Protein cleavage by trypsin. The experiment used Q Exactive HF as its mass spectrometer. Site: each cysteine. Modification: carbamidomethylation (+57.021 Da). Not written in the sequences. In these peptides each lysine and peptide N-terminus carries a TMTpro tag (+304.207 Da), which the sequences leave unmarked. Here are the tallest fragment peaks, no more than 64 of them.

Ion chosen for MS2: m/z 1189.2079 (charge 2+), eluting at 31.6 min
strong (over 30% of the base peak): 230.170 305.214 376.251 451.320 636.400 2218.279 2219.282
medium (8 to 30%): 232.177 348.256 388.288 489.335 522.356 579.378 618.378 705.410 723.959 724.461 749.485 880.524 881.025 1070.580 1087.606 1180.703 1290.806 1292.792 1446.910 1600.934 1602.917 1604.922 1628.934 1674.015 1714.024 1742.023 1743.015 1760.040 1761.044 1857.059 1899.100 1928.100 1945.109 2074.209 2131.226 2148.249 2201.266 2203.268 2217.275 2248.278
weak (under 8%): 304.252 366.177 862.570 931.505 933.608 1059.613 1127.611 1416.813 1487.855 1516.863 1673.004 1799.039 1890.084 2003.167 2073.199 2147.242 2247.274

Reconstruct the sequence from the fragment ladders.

The precursor is at m/z 1189.2079, its charge is 2+, and its neutral mass is 2376.401 Da.

y series, C-terminal residue first, counted from water plus a proton (19.018):
y1 451.320: +432.302 = K(+304.21)
y2 522.356: +71.036 = A
y3 579.378: +57.022 = G
y4 636.400: +57.022 = G
y5 749.485: +113.085 = L/I
y6 862.570: +113.085 = L/I
y7 933.608: +71.038 = A
y? 1290.806: +357.198 = residues not identified by this step
y? 1446.910: +156.104 = R
y? 1673.004: +226.094 = a gap that could be E + P
y? 1760.040: +87.036 = S
From the end of the y ladder to the whole peptide (MH+): 617.37 = residues not identified by this step

Series: b; read from: N-terminus; start: a proton (1.007):
b1 376.251: +375.244 = A with the terminal +304.21
b2 489.335: +113.084 = L/I
b3 618.378: +129.043 = E
b4 705.410: +87.032 = S
b6 931.505: +226.095 = a gap that could be E + P
b7 1087.606: +156.101 = R
b? 1628.934: +541.328 = residues not identified by this step
b? 1742.023: +113.089 = L/I
b? 1799.039: +57.016 = G
From the final b ion to the full peptide (MH+, water subtracted): 560.36 = a gap that could be K(+304.21) + Q

Reading, N- to C-terminus: ALES{226.095}R{357.198}ALLGGAK (unresolved stretches are given as masses). Leu and Ile weigh the same, so both are written L.

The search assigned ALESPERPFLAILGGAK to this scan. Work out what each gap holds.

PE weighs 226.095, for the gap of 226.095.
PFL weighs 357.205, for the gap of 357.198.
The whole peptide comes to 2376.403 Da, against 2376.401 measured.

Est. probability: 99%
Identified fragments: tag ion (305.21) | a1 (348.26) | b1 (376.25) | y1 (451.32) | b2 (489.34) | y2 (522.36) | y3 (579.38) | b3 (618.38) | y4 (636.40) | b4 (705.41) | y11^2 (723.96) | y11^2 13C (724.46) | y5 (749.49) | y6 (862.57) | y14^2 (880.52) | y14^2 13C (881.03) | b6 (931.51) | y7 (933.61) | a7 (1059.61) | b7-17 (1070.58) | b7 (1087.61) | prec-17^2 (1180.70) | y10 (1290.81) | y11 (1446.91) | a12 (1600.93) | b12 (1628.93) | y13 (1673.00) | y13 13C (1674.02) | a13 (1714.02) | b13 (1742.02) | y14-17 (1743.02) | y14 (1760.04) | y14 13C (1761.04) | b14 (1799.04)